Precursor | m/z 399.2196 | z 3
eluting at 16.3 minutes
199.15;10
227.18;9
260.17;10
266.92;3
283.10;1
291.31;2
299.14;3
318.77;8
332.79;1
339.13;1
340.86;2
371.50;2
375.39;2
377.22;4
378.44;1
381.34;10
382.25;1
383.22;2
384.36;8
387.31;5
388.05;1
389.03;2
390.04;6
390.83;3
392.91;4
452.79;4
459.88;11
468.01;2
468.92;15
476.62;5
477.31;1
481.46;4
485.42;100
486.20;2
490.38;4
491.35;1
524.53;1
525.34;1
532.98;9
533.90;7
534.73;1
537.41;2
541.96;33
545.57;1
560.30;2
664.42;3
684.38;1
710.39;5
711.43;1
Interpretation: ILSNHAGQDLK (very high)
Mods: none | Molecular formula: C51H86N16O17 | Calculated mass: 1194.6357 Da | Precursor mass error: +1.1 ppm | Order not fixed by the main ion series: S3-A6, G7-D9, L10-K11
Marked peaks:
a2 199.15
b2 227.18
y2 260.17
b6++ 318.77
b9-H2O++ 459.88
b9++ 468.92
y9++ 485.42
y10-H2O++ 532.98
y10++ 541.96

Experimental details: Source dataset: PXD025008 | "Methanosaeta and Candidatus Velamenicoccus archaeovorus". Proteolysis was carried out with trypsin. MS2 spectra: CID, acquired on LTQ Orbitrap Velos. Expect fragment mass errors of up to 0.5 m/z.